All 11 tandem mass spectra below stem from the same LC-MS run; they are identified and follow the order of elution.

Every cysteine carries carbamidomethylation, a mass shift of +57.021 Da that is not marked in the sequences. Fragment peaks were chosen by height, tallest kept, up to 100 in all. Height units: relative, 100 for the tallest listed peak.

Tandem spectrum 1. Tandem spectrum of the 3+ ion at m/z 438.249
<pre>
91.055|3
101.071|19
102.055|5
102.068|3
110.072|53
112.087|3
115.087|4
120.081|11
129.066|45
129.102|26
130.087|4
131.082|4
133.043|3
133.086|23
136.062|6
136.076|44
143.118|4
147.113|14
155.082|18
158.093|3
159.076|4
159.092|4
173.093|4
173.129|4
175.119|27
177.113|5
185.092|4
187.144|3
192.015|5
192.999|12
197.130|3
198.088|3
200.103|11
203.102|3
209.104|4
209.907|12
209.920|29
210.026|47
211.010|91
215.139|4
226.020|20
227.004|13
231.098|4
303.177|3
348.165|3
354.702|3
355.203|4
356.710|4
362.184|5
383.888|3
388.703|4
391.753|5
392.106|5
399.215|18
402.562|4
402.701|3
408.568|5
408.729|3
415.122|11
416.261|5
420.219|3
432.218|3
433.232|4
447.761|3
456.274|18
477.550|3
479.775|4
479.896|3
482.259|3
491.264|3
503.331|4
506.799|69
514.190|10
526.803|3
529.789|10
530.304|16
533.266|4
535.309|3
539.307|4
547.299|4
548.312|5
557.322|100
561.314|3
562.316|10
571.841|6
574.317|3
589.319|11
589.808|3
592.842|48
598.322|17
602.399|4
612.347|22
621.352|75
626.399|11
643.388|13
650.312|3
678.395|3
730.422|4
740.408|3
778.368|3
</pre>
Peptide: AGATTERPLAGLR
Conf.: 99%
Elemental formula: C55H97N19O18
Organism: Cupriavidus necator
Annotated peaks: 557.32 = y10^2; 621.35 = y12^2; 506.80 = y9^2; 592.84 = y11^2; 129.07 = b2; 175.12 = y1; 612.35 = y12-H2O^2; 101.07 = a2; 456.27 = y8^2; 626.40 = y6; 200.10 = b3; 391.75 = y7^2; 102.06 = immonium E; 416.26 = y4; 548.31 = y10-H2O^2; 112.09 = immonium R-NH3; 158.09 = y1-NH3; 447.76 = y8-NH3^2

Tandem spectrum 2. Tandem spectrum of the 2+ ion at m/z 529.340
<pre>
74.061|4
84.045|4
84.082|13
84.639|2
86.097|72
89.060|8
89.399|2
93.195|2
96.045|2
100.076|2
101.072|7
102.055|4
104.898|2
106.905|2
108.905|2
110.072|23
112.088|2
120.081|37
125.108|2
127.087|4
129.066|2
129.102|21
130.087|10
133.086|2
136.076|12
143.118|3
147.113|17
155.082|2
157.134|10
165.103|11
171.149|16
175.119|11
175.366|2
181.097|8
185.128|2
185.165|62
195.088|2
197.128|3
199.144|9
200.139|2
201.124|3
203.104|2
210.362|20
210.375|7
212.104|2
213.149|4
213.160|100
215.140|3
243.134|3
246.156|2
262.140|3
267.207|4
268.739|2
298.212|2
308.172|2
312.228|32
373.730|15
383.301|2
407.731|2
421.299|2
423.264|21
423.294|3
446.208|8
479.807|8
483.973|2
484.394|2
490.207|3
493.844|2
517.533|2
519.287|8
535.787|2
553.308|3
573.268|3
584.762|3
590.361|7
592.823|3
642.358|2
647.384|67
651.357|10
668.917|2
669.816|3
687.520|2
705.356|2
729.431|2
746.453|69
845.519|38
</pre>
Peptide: VLVVGSSLRK
Conf.: 99%
Elemental formula: C47H88N14O13
Organism: Cupriavidus necator
Annotated peaks: 213.16 = b2; 86.10 = immonium L/I; 746.45 = y7; 647.38 = y6; 185.17 = a2; 845.52 = y8; 312.23 = b3; 423.26 = y8^2; 129.10 = y1-H2O; 147.11 = y1; 171.15 = int(VV-CO); 373.73 = y7^2; 84.08 = immonium K-NH3; 130.09 = y1-NH3; 199.14 = int(VV); 479.81 = y9^2; 590.36 = y5; 201.12 = int(SL); 729.43 = y7-NH3; 112.09 = immonium R-NH3

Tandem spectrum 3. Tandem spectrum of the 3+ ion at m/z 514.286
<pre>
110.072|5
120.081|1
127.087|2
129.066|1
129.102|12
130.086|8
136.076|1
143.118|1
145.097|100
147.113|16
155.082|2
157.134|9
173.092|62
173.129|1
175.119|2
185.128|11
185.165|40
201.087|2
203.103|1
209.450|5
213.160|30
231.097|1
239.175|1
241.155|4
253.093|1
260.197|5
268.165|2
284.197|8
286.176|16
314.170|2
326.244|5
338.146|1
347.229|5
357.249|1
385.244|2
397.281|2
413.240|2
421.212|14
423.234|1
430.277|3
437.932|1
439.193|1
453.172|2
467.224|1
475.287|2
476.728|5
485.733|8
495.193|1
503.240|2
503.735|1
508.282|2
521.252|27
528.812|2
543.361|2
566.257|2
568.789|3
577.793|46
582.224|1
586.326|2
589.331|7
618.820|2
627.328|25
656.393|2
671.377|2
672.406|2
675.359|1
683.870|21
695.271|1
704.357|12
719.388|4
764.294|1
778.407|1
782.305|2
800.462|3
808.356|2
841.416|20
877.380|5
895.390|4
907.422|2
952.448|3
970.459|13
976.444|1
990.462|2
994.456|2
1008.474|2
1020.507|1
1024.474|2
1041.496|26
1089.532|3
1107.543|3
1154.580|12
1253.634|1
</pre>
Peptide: QAAVDAGKQEIALAR
Conf.: 90%
Elemental formula: C65H113N21O22
Organism: Cupriavidus necator
Annotated peaks: 683.87 = b14^2; 800.46 = y7; 430.28 = y4; 672.41 = y6; 586.33 = y11^2; 543.36 = y5; 175.12 = y1; 508.28 = parent-H2O^3; 528.81 = y10^2; 671.38 = y13^2; 675.36 = b14-NH3^2; 467.22 = b5-H2O
Probable co-eluting peptide: TALVIAEHDNQSIK [z=3] - 147.11 = y1; 173.09 = b2; 260.20 = y2; 286.18 = b3; 347.23 = y3; 385.24 = b4; 475.29 = y4; 589.33 = y5; 704.36 = y6; 841.42 = y7; 970.46 = y8; 1041.50 = y9; 1154.58 = y10

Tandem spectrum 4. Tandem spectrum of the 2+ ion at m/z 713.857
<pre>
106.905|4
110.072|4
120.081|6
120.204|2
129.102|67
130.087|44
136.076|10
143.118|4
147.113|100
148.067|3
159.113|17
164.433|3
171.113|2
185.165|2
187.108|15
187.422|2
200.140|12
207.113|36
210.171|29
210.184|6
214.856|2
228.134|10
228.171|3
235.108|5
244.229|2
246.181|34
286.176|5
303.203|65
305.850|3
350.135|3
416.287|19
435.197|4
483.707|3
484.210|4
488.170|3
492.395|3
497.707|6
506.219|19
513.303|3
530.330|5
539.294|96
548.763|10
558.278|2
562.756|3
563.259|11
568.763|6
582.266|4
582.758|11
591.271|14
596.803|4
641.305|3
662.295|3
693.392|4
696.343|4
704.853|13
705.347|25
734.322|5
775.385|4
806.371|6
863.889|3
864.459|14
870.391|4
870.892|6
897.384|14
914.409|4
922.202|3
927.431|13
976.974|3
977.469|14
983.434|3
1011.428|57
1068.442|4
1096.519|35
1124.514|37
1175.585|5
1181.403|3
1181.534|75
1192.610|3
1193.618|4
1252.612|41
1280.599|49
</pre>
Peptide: SFDGRGNYNIGVK
Conf.: 99%
Elemental formula: C62H95N19O20
Organism: Cupriavidus necator
Annotated peaks: 147.11 = y1; 539.29 = y10^2; 1181.53 = b11; 129.10 = y1-H2O; 303.20 = y3; 1011.43 = b9; 1280.60 = b12; 130.09 = y1-NH3; 1252.61 = a12; 1124.51 = b10; 207.11 = a2; 1096.52 = a10; 246.18 = y2; 705.35 = parent-NH3^2; 506.22 = b9^2; 416.29 = y4; 897.38 = b8; 591.27 = b11^2; 864.46 = y8; 704.85 = parent-H2O^2; 200.14 = int(NI-CO); 563.26 = b5; 582.76 = b11-NH3^2; 228.13 = int(NI); 136.08 = immonium Y; 497.71 = b9-NH3^2; 120.08 = immonium F; 530.33 = y5; 286.18 = y3-NH3; 734.32 = b7; 1175.59 = y11-NH3; 235.11 = b2; 143.12 = int(IG-CO); 596.80 = y11^2; 1193.62 = y11 isotope; 693.39 = y6; 582.27 = b11-H2O^2; 228.17 = y2-H2O; 350.14 = b3; 1192.61 = y11; 562.76 = b10^2; 513.30 = y5-NH3; 983.43 = a9; 171.11 = int(IG)

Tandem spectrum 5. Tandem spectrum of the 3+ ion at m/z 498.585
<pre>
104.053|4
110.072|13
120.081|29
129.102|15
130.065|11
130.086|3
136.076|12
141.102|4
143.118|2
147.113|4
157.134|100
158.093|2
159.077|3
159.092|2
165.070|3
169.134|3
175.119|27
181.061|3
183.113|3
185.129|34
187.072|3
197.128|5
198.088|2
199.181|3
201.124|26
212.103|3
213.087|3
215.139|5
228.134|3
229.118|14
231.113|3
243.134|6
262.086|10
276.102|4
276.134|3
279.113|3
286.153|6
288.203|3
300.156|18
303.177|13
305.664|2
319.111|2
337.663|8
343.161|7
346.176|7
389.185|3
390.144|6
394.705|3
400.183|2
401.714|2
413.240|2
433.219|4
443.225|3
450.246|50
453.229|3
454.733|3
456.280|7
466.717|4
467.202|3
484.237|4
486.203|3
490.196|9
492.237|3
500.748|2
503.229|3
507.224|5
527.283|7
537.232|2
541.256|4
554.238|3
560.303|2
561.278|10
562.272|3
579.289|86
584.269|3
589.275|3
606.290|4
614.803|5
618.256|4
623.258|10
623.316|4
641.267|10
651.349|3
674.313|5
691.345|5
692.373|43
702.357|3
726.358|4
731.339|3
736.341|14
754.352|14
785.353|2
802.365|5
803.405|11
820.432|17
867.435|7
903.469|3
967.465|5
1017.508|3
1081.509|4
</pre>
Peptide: ALDLNM(ox)QLEFQR
Conf.: 99%
Elemental formula: C64H104N18O21S
Organism: Cupriavidus necator
Annotated peaks: 157.13 = a2; 579.29 = y4; 450.25 = y3; 692.37 = y5; 185.13 = b2; 120.08 = immonium F; 175.12 = y1; 201.12 = int(LD-CO); 300.16 = b3; 820.43 = y6; 229.12 = int(LD); 303.18 = y2; 803.41 = y6-NH3; 561.28 = y4-H2O; 262.09 = int(NM(ox)); 490.20 = int(DLNM(ox)); 343.16 = int(DLN); 527.28 = b5; 286.15 = y2-NH3; 390.14 = int(NM(ox)Q); 243.13 = int(LE); 674.31 = b6; 967.47 = y7; 215.14 = int(LE-CO); 276.10 = int(M(ox)Q); 433.22 = y3-NH3; 104.05 = immonium M; 484.24 = y7^2; 541.26 = y8^2; 1081.51 = y8; 903.47 = y7-CH4SO; 228.13 = int(LN); 1017.51 = y8-CH4SO; 503.23 = int(LNM(ox)Q); 389.19 = int(M(ox)QL); 276.13 = int(FQ); 785.35 = b7-NH3; 401.71 = y6-H2O^2; 413.24 = b4; 158.09 = y1-NH3

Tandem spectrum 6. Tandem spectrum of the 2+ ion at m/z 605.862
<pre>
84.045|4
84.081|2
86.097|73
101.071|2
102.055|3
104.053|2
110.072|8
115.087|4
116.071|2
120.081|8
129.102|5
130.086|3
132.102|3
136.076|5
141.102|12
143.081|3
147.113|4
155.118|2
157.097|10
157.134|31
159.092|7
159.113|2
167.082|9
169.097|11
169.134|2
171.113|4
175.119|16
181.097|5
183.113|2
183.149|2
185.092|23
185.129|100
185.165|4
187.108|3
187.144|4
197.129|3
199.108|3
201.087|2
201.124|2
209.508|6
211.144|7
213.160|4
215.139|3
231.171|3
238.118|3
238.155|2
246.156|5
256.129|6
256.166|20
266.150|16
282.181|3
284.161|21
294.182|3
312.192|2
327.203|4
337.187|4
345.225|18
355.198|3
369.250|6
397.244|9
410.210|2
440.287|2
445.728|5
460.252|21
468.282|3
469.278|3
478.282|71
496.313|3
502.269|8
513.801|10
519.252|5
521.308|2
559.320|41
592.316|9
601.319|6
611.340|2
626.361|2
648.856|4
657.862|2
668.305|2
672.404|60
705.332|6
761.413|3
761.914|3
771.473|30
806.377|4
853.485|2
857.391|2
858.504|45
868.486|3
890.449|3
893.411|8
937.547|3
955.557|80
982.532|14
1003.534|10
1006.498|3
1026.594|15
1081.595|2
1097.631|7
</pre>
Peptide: LAAPSVLVDVAR
Conf.: 99%
Elemental formula: C54H95N15O16
Organism: Cupriavidus necator
Annotated peaks: 185.13 = b2; 955.56 = y9; 86.10 = immonium L/I; 478.28 = y9^2; 672.40 = y6; 858.50 = y8; 559.32 = y5; 157.13 = a2; 771.47 = y7; 185.09 = int(PS); 460.25 = y4; 284.16 = int(PSV); 256.17 = b3; 345.23 = y3; 266.15 = int(PSV-H2O); 175.12 = y1; 1026.59 = y10; 141.10 = int(AP-CO); 169.10 = int(AP); 157.10 = int(PS-CO); 513.80 = y10^2; 397.24 = int(PSVL); 167.08 = int(PS-H2O); 1097.63 = y11; 256.13 = int(APS); 246.16 = y2; 213.16 = int(VL); 185.17 = int(VL-CO); 171.11 = int(VA); 115.09 = int(AA-CO); 469.28 = y9-H2O^2; 143.08 = int(AA); 355.20 = int(APSV); 238.12 = int(APS-H2O); 187.11 = int(SV); 496.31 = int(PSVLV); 937.55 = y9-H2O; 159.11 = int(SV-CO); 611.34 = int(PSVLVD); 238.16 = b3-H2O; 521.31 = b6-H2O

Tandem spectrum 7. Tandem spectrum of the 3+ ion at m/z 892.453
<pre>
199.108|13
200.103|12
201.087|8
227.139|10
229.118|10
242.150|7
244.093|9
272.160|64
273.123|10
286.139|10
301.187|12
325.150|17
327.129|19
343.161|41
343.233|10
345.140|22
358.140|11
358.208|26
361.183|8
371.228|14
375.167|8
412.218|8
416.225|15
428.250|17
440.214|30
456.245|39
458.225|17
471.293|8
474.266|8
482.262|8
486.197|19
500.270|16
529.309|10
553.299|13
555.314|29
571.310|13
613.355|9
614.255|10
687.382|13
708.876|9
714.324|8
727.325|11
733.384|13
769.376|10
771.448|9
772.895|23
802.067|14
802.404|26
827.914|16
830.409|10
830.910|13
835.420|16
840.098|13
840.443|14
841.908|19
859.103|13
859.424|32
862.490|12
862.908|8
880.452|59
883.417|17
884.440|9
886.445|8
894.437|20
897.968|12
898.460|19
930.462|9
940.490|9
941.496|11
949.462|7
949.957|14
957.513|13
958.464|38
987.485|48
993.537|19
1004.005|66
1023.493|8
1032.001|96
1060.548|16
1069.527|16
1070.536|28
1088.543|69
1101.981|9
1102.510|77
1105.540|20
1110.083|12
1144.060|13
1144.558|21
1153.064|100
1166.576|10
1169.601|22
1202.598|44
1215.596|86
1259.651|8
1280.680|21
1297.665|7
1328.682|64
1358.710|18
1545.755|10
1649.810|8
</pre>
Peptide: TGLVELFQQDEREHIFSATEVAR
Conf.: 99%
Elemental formula: C117H183N33O39
Organism: Cupriavidus necator
Annotated peaks: 1153.06 = y19^2; 1032.00 = y17^2; 1215.60 = b21^2; 1088.54 = y18^2; 272.16 = b3; 880.45 = y8; 1202.60 = y20^2; 958.46 = y16^2; 802.40 = y20^3 isotope; 772.90 = y13^2; 1144.56 = y19-NH3^2; 894.44 = y15^2; 993.54 = y9; 841.91 = b14^2; 898.46 = b15^2; 500.27 = b5; 371.23 = b4; 802.07 = y20^3; 949.96 = y16-NH3^2; 1144.06 = y19-H2O^2; 733.38 = y7; 830.91 = y14^2 isotope; 343.23 = a4; 830.41 = y14^2; 1545.76 = b13; 613.36 = b6; 886.45 = parent-H2O^3; 1023.49 = y17-NH3^2; 482.26 = b5-H2O; 474.27 = y4; 949.46 = y16-H2O^2

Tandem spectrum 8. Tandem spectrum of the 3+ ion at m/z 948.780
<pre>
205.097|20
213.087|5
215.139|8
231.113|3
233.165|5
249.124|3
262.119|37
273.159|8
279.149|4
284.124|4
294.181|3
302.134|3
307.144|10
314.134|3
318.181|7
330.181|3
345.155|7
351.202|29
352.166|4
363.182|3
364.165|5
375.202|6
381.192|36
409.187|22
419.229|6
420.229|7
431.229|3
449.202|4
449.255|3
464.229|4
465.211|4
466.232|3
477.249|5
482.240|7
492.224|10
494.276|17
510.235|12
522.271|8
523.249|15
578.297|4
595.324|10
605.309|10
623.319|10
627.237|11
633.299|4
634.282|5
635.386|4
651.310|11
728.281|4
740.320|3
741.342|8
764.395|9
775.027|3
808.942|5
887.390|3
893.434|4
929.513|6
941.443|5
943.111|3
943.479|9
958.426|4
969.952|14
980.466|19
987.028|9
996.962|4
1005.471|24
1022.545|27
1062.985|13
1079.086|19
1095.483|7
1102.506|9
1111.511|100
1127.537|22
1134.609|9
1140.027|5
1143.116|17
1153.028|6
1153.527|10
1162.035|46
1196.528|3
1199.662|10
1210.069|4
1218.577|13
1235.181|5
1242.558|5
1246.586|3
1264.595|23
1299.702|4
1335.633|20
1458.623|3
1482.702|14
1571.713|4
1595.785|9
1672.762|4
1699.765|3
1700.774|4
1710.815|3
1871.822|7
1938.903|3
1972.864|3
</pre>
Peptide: GFGFITPDEGGNDLFAHFSAIEGNGFK
Conf.: 90%
Elemental formula: C131H182N32O40
Organism: Cupriavidus necator
Annotated peaks: 1111.51 = y21^2; 1162.04 = b22^2; 262.12 = b3; 381.19 = a4; 351.20 = y3; 409.19 = b4; 205.10 = b2; 494.28 = a5; 1218.58 = y23^2; 1062.99 = y20^2; 651.31 = y6; 605.31 = b6-H2O; 595.32 = a6; 1153.53 = b22-NH3^2; 623.32 = b6; 1102.51 = y21-H2O^2; 764.40 = y7; 215.14 = int(IT); 522.27 = b5; 318.18 = int(GFI); 419.23 = int(GFIT); 1153.03 = b22-H2O^2; 213.09 = int(PD); 634.28 = y6-NH3; 352.17 = int(FGF); 996.96 = y19-NH3^2; 633.30 = y6-H2O; 1210.07 = y23-NH3^2; 943.11 = parent-NH3^3; 294.18 = y2; 314.13 = int(TPD)

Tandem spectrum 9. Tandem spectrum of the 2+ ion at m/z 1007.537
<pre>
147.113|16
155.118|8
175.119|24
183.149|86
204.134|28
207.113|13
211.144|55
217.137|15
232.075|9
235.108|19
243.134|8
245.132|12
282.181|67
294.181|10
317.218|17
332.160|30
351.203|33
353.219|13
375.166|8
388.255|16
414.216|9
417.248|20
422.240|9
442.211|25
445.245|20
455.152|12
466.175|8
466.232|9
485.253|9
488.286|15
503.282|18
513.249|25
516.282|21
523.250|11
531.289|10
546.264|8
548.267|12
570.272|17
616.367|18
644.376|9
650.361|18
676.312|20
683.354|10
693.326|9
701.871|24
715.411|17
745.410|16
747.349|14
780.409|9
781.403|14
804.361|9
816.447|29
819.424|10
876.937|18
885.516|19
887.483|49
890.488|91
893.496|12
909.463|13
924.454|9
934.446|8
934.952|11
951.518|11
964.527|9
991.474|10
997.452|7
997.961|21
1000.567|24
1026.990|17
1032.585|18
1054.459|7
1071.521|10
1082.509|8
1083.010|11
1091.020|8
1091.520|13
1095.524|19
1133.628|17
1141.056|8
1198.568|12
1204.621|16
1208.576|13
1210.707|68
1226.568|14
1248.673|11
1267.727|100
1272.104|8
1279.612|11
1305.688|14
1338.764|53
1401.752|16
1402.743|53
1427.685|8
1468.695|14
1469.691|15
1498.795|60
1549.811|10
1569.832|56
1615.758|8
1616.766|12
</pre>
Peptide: YAPIACAGPLLAAEIDALGK
Conf.: 99%
Elemental formula: C91H148N22O27S
Annotated peaks: 1267.73 = y13; 890.49 = y18^2; 183.15 = int(PI-CO); 1210.71 = y12; 282.18 = int(API); 1498.80 = y15; 1569.83 = y16; 211.14 = int(PI); 1338.76 = y14; 887.48 = y9; 332.16 = b3; 816.45 = y8; 204.13 = y2; 442.21 = int(PIAC); 513.25 = int(PIACA); 1000.57 = y10; 516.28 = b5; 417.25 = a4; 445.25 = b4; 676.31 = b6; 235.11 = b2; 503.28 = y5; 616.37 = y6; 570.27 = int(PIACAG); 317.22 = y3; 388.26 = y4; 147.11 = y1; 745.41 = y7; 488.29 = a5; 747.35 = b7; 353.22 = int(APIA); 207.11 = a2; 232.08 = int(AC); 243.13 = int(EI)

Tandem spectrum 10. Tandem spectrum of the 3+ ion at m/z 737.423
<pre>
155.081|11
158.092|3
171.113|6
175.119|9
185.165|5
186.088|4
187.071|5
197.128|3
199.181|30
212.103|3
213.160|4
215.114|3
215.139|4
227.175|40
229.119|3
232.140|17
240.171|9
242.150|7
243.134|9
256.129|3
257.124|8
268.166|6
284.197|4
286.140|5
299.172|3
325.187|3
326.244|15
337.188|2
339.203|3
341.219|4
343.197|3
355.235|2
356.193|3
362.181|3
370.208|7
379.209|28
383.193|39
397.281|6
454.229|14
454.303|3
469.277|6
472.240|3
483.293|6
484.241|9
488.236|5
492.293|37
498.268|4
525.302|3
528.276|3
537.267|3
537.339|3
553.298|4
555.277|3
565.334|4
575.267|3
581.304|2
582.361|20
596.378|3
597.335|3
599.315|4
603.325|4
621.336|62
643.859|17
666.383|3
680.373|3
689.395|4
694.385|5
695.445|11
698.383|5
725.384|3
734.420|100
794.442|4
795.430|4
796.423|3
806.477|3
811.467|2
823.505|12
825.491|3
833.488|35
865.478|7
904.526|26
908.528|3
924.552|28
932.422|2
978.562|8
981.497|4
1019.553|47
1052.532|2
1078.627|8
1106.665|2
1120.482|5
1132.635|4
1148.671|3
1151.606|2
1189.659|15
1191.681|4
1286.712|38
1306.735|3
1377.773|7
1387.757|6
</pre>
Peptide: LLVAGQLQTPGIDAVLELFGR
Conf.: 99%
Elemental formula: C101H168N26O29
Organism: Cupriavidus necator
Annotated peaks: 734.42 = y6; 621.34 = y5; 1019.55 = y9; 227.18 = b2; 383.19 = int(PGID); 1286.71 = y12; 492.29 = y4; 833.49 = y7; 199.18 = a2; 924.55 = b9; 379.21 = y3; 904.53 = y8; 582.36 = b6; 643.86 = y12^2; 232.14 = y2; 326.24 = b3; 1189.66 = y11; 454.23 = int(PGIDA); 823.51 = b8; 155.08 = int(PG); 695.45 = b7; 175.12 = y1; 243.13 = int(LE); 1078.63 = b11; 257.12 = int(AGQ); 370.21 = int(QLQ); 1377.77 = b14; 242.15 = int(QL); 268.17 = int(PGI); 171.11 = int(VA); 1387.76 = y13; 397.28 = b4; 694.39 = y13^2; 286.14 = int(GID); 185.17 = int(LV-CO); 187.07 = int(DA); 341.22 = int(LVAG); 1132.64 = y10; 603.33 = y5-H2O; 215.14 = int(LE-CO); 553.30 = int(PGIDAV); 213.16 = int(LV); 186.09 = int(GQ); 284.20 = int(LVA); 565.33 = b6-NH3; 362.18 = y3-NH3; 356.19 = int(VAGQ); 215.11 = y2-NH3; 343.20 = int(LQT); 158.09 = y1-NH3; 256.13 = int(TPG); 299.17 = int(GQL); 454.30 = b5; 229.12 = int(ID); 325.19 = int(LQT-H2O); 806.48 = b8-NH3; 1306.74 = b13

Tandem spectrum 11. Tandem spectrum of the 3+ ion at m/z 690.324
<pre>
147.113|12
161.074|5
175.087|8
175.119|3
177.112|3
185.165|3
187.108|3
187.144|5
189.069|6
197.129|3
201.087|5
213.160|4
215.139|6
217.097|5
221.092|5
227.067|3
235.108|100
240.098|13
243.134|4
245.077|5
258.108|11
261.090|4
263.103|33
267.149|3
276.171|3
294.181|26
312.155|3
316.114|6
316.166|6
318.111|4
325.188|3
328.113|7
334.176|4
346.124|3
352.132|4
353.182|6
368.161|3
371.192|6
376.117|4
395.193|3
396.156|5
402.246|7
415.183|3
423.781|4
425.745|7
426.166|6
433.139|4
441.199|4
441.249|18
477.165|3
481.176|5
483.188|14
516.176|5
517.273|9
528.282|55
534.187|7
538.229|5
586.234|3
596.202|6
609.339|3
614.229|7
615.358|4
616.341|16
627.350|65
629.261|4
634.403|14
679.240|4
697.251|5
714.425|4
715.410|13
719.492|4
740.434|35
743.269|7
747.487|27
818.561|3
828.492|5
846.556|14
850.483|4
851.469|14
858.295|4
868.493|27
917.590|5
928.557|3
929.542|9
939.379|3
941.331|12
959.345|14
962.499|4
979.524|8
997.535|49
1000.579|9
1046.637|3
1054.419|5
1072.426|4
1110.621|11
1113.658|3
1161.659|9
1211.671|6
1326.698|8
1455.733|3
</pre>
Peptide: DFYGMEDTIEQIVSFFK
Conf.: 99%
Elemental formula: C96H137N19O30S
Organism: Cupriavidus necator
Annotated peaks: 235.11 = a2; 627.35 = y5; 528.28 = y4; 997.54 = y8; 740.43 = y6; 263.10 = b2; 868.49 = y7; 294.18 = y2; 441.25 = y3; 959.35 = b8; 483.19 = b4; 851.47 = y7-NH3; 240.10 = int(EQ-H2O); 941.33 = b8-H2O; 147.11 = y1; 1110.62 = y9; 258.11 = int(EQ); 979.52 = y8-H2O; 1326.70 = y11; 425.75 = y7-H2O^2; 743.27 = b6; 614.23 = b5; 328.11 = int(EDT-H2O); 426.17 = b3; 189.07 = int(GM); 1211.67 = y10; 316.17 = int(VSF-H2O); 215.14 = int(TI); 371.19 = int(IEQ); 353.18 = int(IEQ-H2O); 161.07 = int(GM-CO); 1054.42 = b9-H2O; 221.09 = int(YG); 187.14 = int(TI-CO); 481.18 = int(YGME); 245.08 = int(ED); 213.16 = int(IV); 433.14 = int(GMED); 243.13 = int(IE); 1072.43 = b9; 261.09 = int(ME); 858.30 = b7; 318.11 = int(GME); 334.18 = int(VSF); 376.12 = int(MED); 850.48 = y7-H2O; 352.13 = int(YGM); 185.17 = int(IV-CO); 586.23 = a5; 187.11 = int(VS); 346.12 = int(EDT); 227.07 = int(ED-H2O); 477.17 = int(MEDT); 368.16 = int(FYG); 1455.73 = y12; 276.17 = y2-H2O; 197.13 = int(TI-H2O); 609.34 = y5-H2O

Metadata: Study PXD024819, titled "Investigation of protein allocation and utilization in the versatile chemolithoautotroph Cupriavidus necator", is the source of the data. Source organism: Cupriavidus necator H16. Experimental condition: strain: H16 (DSM 428); genome: GCA_000009285.2; material: whole cells; setting: chemostat steady state; medium: minimal medium, ammonium limitation (fructose carbon source); dilution rate: 0.20 per hour. Proteolysis was carried out with trypsin. Which instrument and fragmentation? Q Exactive HF and HCD.